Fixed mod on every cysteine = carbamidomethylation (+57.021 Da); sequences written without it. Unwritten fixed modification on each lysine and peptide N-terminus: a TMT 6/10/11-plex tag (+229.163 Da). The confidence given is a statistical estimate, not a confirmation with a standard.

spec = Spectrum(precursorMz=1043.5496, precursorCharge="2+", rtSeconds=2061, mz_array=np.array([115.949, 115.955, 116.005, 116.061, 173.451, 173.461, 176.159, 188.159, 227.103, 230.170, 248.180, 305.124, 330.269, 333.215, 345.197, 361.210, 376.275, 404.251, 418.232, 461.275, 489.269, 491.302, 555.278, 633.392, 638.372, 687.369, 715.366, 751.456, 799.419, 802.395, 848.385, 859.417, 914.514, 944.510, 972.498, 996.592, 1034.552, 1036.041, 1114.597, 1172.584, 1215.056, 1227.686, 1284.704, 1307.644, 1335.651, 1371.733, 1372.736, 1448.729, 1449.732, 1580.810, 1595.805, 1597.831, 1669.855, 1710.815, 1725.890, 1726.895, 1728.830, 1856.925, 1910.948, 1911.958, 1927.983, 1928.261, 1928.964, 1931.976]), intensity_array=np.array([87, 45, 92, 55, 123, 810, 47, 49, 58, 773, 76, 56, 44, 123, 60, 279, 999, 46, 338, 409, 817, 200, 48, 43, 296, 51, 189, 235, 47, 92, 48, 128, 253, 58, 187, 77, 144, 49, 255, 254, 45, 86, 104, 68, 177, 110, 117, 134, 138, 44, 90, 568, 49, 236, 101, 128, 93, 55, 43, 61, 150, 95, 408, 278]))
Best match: MGAPESGLAEYLFDK (confidence 0.99)
Mods: only the fixed ones
Molecular formula: C89[13C]8H150N18[15N]2O28S
Monoisotopic mass: 2085.0858 Da
Mass error: -0.6 ppm
Matched intensity: 73%
Bonds covered: 12 of 14
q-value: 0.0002
Source protein: Ferritin heavy chain (FTH1, P02794)
Protein positions: 159-173
Species: Homo sapiens
Measured neutral mass: 2085.085 Da
Residues whose order the peaks leave open: P4-E5, A9-E10
Peaks accounted for:
- 227.103: internal-PE
- 230.170: whole tag
- 333.215: a1
- 361.210: b1
- 376.275: y1
- 418.232: b2
- 461.275: a3
- 489.269: b3
- 491.302: y2
- 555.278: internal-PESGLA
- 638.372: y3
- 687.369: a5
- 715.366: b5
- 751.456: y4
- 799.419: y12++
- 802.395: b6
- 859.417: b7
- 914.514: y5
- 944.510: a8
- 972.498: b8
- 1034.552: precursor-H2O++
- 1114.597: y7
- 1172.584: b10
- 1227.686: y8
- 1284.704: y9
- 1307.644: a11
- 1335.651: b11
- 1371.733: y10
- 1372.736: y10 13C
- 1448.729: b12
- 1449.732: b12 13C
- 1580.810: y12-NH3
- 1595.805: b13
- 1597.831: y12
- 1710.815: b14
- 1725.890: y14
- 1726.895: y14 13C

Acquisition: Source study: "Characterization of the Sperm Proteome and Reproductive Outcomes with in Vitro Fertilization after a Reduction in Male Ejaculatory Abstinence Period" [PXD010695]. The sample analysed here came from Homo sapiens. The sample: material: sperm from semen; clinical group: normal. The proteins underwent trypsin digestion. Acquisition: HCD on Orbitrap Fusion.